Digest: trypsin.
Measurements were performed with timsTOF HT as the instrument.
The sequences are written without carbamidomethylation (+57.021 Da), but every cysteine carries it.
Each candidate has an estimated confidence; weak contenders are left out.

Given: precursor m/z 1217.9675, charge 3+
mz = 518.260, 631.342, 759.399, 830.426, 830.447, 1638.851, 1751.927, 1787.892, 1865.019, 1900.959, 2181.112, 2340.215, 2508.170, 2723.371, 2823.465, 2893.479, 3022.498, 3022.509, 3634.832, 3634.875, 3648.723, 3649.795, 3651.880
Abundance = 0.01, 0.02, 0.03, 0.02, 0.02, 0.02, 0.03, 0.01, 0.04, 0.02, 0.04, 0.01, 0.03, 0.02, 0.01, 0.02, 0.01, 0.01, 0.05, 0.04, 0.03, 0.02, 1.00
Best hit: FSADPADPSDKVPLVVLIN(+0.98)GGSASAAEIVAGALQDQK
P(correct): 80%
Next best: none found
Explained peaks: 518.260 = y4; 631.342 = y5; 759.399 = y7; 830.447 = y8; 1638.851 = b16; 1751.927 = b17; 1787.892 = y19; 1865.019 = b18; 1900.959 = y20; 2181.112 = b22; 2723.371 = b28; 2893.479 = b30; 3651.880 = precursor